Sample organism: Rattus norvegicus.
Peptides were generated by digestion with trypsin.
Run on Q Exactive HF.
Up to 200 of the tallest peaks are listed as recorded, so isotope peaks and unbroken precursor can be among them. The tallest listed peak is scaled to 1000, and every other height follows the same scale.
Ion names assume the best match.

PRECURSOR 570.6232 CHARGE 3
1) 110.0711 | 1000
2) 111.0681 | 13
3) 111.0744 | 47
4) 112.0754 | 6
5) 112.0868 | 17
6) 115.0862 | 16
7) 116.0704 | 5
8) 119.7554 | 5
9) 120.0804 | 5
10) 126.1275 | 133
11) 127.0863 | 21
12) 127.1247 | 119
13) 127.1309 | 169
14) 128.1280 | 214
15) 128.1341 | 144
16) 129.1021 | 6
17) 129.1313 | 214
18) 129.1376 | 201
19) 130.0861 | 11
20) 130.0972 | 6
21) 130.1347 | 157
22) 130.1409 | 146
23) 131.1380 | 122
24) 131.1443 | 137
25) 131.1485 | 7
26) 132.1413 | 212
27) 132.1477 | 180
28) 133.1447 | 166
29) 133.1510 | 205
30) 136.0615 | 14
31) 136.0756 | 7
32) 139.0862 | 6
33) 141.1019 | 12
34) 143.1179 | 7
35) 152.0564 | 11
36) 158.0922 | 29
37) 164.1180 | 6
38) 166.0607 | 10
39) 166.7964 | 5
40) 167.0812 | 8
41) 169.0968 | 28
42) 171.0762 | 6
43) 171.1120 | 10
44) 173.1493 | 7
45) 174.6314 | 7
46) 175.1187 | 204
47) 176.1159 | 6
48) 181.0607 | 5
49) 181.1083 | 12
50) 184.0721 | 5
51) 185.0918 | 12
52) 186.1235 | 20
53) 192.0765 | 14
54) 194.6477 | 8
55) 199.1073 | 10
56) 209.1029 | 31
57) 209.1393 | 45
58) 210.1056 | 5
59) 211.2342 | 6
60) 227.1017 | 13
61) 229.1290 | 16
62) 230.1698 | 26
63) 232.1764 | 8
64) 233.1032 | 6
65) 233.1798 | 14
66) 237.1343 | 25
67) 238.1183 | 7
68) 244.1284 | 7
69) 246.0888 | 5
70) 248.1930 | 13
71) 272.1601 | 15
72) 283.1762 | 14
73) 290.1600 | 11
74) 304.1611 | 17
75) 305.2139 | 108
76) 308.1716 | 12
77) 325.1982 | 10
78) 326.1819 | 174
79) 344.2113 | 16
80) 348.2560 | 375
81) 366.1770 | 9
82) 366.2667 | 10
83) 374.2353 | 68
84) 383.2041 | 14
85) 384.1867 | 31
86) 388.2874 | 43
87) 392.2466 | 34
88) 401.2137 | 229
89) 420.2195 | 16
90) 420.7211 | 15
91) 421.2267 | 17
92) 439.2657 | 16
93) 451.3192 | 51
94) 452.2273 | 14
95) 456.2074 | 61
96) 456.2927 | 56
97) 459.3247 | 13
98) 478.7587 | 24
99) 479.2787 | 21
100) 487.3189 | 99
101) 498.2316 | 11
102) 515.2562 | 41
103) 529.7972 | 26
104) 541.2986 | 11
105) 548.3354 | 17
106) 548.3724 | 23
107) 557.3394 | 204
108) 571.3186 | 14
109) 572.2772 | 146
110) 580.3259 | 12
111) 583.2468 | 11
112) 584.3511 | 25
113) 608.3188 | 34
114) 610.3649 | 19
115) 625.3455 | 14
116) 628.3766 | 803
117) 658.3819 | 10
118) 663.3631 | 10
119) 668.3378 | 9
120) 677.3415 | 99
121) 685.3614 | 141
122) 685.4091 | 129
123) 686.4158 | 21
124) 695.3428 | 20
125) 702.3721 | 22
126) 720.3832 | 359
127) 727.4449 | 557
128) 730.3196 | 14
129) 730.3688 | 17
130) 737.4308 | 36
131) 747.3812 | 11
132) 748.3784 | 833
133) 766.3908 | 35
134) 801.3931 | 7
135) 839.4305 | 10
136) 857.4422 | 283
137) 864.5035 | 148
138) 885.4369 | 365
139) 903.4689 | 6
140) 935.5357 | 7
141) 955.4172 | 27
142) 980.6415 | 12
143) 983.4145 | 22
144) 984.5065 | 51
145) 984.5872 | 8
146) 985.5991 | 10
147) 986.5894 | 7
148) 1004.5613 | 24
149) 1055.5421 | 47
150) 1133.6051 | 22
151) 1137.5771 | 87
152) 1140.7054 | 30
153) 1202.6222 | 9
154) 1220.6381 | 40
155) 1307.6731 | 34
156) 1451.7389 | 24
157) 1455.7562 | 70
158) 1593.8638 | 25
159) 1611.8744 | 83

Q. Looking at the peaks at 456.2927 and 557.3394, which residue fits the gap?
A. Difference 101.0467, in line with threonine (T) (residue mass 101.0477).

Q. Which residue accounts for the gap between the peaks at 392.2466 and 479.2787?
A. It works out to 87.0321, which fits serine (S) (residue mass 87.0320).

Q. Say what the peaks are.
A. 175.1187 is y1, 456.2927 is y4, 557.3394 is y5, 628.3766 is y6, 727.4449 is y7, 864.5035 is y8, 935.5357 is y9, 392.2466 is b1, 479.2787 is b2, 608.3188 is b3, 983.4145 is b6, 158.0922 is y1-NH3, 229.1290 is y2-NH3, 325.1982 is y3-H2O, 326.1819 is y3-NH3, 439.2657 is y4-NH3, 610.3649 is y6-H2O, 1004.5613 is y10-H3PO4, 1133.6051 is y11-H3PO4, 1220.6381 is y12-H3PO4, 677.3415 is b4-H3PO4, 748.3784 is b5-H3PO4, 885.4369 is b6-H3PO4, 984.5065 is b7-H3PO4, 1055.5421 is b8-H3PO4, 580.3259 is a3, 955.4172 is a6, 141.1019 is PA-CO internal, 143.1179 is VA-CO internal, 169.0968 is PA internal, 171.1120 is VA internal, 181.1083 is AH-CO internal, 209.1029 is AH internal, 209.1393 is HV-CO internal, 237.1343 is HV internal, 272.1601 is VAT internal, 308.1716 is AHV internal, 110.0711 is H immonium, 112.0868 is R-NH3 immonium, 305.2139 is tag ion, 126.1275 is tag reporter, 127.1247 is tag reporter, 127.1309 is tag reporter, 128.1280 is tag reporter, 128.1341 is tag reporter, 129.1313 is tag reporter, 129.1376 is tag reporter, 130.1347 is tag reporter, 130.1409 is tag reporter, 131.1380 is tag reporter, 131.1443 is tag reporter, 131.1485 is tag reporter, 132.1413 is tag reporter, 132.1477 is tag reporter, 133.1447 is tag reporter, 133.1510 is tag reporter, 111.0744 is H immonium isotope, 210.1056 is AH internal isotope

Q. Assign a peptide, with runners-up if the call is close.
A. [TMTpro]-SSES[Phospho]AHVATLPAR (0.99)

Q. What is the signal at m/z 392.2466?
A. What appears at m/z 392.2466 is b1, namely the first residue (S), charge 1+.

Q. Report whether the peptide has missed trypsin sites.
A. Missed cleavages: none.